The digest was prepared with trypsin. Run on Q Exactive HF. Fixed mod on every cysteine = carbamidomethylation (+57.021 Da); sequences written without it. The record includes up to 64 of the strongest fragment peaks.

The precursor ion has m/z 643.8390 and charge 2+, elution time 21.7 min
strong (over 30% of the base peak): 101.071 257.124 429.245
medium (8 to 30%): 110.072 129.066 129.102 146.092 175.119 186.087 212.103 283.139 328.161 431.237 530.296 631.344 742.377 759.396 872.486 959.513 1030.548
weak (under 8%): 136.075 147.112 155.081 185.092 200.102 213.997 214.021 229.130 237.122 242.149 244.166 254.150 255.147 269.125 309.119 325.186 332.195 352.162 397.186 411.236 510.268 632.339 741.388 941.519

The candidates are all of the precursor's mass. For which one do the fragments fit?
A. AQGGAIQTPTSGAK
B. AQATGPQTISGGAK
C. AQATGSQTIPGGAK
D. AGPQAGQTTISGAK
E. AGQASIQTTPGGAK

Pick E, AGQASIQTTPGGAK. Tally of matched b and y ions: 4 for A, 3 for B, 4 for C, 2 for D and 12 for E.

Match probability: 99%
Matched peaks: y5 at 429.245, a2 at 101.071, b3 at 257.124, y8 at 759.396, y10 at 959.513, y1-H2O at 129.102, y7 at 631.344, b2 at 129.066, y8-NH3 at 742.377, y11 at 1030.548, internal-GQ at 186.087, internal-PGGA at 283.139, y9 at 872.486, y6 at 530.296, b4 at 328.161, internal-PGG at 212.103, y1 at 147.112, y8-H2O at 741.388, internal-QA at 200.102, a3 at 229.130, y4 at 332.195, b6-H2O at 510.268, internal-PG at 155.081, b5-H2O at 397.186, y10-H2O at 941.519, internal-IQ at 242.149